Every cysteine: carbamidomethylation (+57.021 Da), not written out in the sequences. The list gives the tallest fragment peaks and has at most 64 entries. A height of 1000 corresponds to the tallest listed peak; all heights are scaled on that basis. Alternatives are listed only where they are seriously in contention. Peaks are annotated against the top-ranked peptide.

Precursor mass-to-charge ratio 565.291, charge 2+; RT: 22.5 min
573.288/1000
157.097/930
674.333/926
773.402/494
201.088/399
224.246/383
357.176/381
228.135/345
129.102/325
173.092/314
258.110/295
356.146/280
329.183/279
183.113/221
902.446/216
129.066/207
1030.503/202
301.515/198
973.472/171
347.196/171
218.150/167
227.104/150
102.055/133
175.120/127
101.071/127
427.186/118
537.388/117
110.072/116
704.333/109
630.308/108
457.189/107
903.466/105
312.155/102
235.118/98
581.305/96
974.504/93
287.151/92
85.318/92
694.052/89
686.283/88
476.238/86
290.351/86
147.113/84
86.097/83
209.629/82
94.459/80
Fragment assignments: y(1) at 147.113, y(2) at 218.150, y(3) at 347.196, y(4) at 476.238, y(5) at 573.288, y(5)++ at 287.151, y(6) at 674.333, y(7) at 773.402, y(8) at 902.446, y(9) at 973.472, y(10) at 1030.503, b(2) at 157.097, b(3) at 228.135, b(4) at 357.176, y(3)-H2O at 329.183, a(2) at 129.102, GA-CO internal at 101.071, GA internal at 129.066, AE-CO internal at 173.092, AE internal at 201.088, PE internal at 227.104, GAE internal at 258.110, PEE internal at 356.146, TPEE internal at 457.189, Imm-E at 102.055
Ranked matches:
- VGAEVTPEEAK | confident
Modifications: none | Molecular formula: C48H80N12O19 | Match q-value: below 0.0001 | Protein: RidA family protein (OGH68_20035, A0ABY6ICR8)

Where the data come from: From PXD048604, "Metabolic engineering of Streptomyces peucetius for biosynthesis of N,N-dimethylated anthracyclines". Sample species: Streptomyces peucetius subsp. caesius. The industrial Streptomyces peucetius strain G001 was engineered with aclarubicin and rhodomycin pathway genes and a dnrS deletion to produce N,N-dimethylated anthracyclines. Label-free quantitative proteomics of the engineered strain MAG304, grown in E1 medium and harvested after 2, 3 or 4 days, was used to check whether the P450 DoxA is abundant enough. The digesting enzyme was trypsin. Tandem mass spectra were obtained on Q Exactive HF by means of HCD fragmentation.